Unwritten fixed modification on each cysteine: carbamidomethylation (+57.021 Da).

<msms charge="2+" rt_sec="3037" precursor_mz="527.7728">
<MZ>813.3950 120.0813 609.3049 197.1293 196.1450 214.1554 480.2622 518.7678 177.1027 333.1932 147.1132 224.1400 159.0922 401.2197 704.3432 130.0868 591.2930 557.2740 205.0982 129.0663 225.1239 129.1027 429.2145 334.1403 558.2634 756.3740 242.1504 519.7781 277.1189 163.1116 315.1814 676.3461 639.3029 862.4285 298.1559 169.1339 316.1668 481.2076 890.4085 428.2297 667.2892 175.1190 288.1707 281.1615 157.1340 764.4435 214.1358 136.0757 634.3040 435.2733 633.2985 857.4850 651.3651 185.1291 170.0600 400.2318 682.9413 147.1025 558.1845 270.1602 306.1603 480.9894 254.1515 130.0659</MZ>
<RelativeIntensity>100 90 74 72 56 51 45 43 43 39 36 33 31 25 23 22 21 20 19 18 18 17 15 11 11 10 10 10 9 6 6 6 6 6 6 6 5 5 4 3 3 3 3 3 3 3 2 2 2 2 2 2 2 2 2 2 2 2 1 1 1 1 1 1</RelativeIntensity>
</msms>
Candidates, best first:
1. QIGFEFWK (almost certain, 99%)
PTMs: none
Theoretical neutral mass: 1053.5284 Da
Intensity explained: 75%
Bond coverage: 6 of 7
Measured neutral mass: 1053.531 Da
Residues whose order the peaks leave open: Q1-I2
Marked peaks: 147.1132 (y1) | 333.1932 (y2) | 480.2622 (y3) | 609.3049 (y4) | 756.3740 (y5) | 813.3950 (y6) | 242.1504 (b2) | 129.1027 (y1-H2O) | 130.0868 (y1-NH3) | 315.1814 (y2-H2O) | 316.1668 (y2-NH3) | 591.2930 (y4-H2O) | 224.1400 (b2-H2O) | 225.1239 (b2-NH3) | 281.1615 (b3-H2O) | 428.2297 (b4-H2O) | 429.2145 (b4-NH3) | 557.2740 (b5-H2O) | 558.2634 (b5-NH3) | 704.3432 (b6-H2O) | 214.1554 (a2) | 518.7678 (p-H2O^2+) | 177.1027 (GF-CO internal) | 205.0982 (GF internal) | 277.1189 (FE internal) | 334.1403 (GFE internal) | 481.2076 (GFEF internal) | 120.0813 (immonium F) | 159.0922 (immonium W)

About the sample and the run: Material from Homo sapiens was analysed. The fragments were produced by HCD.